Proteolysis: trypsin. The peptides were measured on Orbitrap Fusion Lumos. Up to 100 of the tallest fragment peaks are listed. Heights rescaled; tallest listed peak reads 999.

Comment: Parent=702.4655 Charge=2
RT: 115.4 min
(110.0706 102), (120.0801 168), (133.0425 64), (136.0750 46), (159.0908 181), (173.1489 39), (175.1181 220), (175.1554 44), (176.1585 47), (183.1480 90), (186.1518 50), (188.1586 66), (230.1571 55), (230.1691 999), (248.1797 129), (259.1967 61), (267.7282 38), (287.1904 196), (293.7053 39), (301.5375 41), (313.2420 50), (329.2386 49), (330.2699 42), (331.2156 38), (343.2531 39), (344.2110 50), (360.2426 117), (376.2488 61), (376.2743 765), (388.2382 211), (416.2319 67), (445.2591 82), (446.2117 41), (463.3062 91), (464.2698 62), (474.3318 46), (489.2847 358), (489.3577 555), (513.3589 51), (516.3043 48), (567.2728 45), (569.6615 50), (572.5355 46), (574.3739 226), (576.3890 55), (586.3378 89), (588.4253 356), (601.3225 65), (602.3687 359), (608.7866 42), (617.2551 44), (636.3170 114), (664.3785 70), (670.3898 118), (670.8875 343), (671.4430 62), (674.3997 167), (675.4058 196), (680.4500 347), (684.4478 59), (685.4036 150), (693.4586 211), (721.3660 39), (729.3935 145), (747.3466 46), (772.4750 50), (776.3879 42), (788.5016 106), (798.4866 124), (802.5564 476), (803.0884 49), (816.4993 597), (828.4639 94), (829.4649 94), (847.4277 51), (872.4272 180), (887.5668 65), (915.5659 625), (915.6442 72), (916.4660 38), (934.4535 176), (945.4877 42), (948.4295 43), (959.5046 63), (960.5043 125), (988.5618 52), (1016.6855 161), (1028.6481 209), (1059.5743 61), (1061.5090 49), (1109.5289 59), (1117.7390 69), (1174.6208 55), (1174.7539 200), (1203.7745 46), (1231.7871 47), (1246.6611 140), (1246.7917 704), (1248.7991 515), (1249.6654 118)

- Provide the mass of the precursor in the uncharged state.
  Computed: 1402.916 Da. Method: (m/z − 1.00728) × 2.

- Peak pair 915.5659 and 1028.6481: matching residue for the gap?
  Gap 113.0822: leucine or isoleucine (L/I), residue mass 113.0841.

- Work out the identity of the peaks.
  y1 +K(+229.16) = 376.2743; y2 +L = 489.3577; y3 +V = 588.4253; y5 +TL = 802.5564; y6 +I = 915.6442; y7 +T = 1016.6855; y8 +T = 1117.7390; b1 +(+229.16)-G = 287.1904; b2 +T = 388.2382; b3 +T = 489.2847; b4 +I = 602.3687; b6 +TL = 816.4993; b7 +V = 915.5659; b8 +L = 1028.6481; b5-H2O = 685.4036; b6-H2O = 798.4866; a1 = 259.1967; a2 = 360.2426; a4 = 574.3739; a6 = 788.5016; a7 = 887.5668; p-H2O^2+ = 693.4586; cleaved tag = 230.1691

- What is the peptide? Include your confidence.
  1) (+229.16)-GTTITLVLK(+229.16), 99%

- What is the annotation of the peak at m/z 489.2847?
  That peak, m/z 489.2847, is b3: the first 3 residues (GTT), charge 1+.

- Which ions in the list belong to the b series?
  b1, b2, b3, b4, b6, b7 and b8.

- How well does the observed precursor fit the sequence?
  Calculated m/z: 702.4655; error: 0.0 ppm.